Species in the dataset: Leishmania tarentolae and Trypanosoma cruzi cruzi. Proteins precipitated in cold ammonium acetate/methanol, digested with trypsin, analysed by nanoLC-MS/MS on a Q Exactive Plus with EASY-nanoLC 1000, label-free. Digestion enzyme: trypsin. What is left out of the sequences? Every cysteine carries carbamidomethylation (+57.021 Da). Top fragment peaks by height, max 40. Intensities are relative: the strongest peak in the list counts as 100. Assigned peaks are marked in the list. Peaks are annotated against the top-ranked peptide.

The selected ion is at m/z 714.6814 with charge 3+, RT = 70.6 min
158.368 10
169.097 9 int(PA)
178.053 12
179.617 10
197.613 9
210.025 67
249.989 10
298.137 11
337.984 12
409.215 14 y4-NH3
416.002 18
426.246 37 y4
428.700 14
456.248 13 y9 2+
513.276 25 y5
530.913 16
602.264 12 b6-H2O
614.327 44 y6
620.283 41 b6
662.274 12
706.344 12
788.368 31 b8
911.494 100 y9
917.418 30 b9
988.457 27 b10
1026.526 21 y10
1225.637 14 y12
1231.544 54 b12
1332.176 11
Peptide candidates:
- SRGMSTPAEAQDPSLTSPPGR	90%
PTMs: none
Formula: C87H144N28O33S
Precursor error: +2.4 ppm
Intensity explained: 68%
Neutral mass: 2141.022 Da
Order not shown by the fragments: S1-T6, P7-A8, P13-L15, P18-R21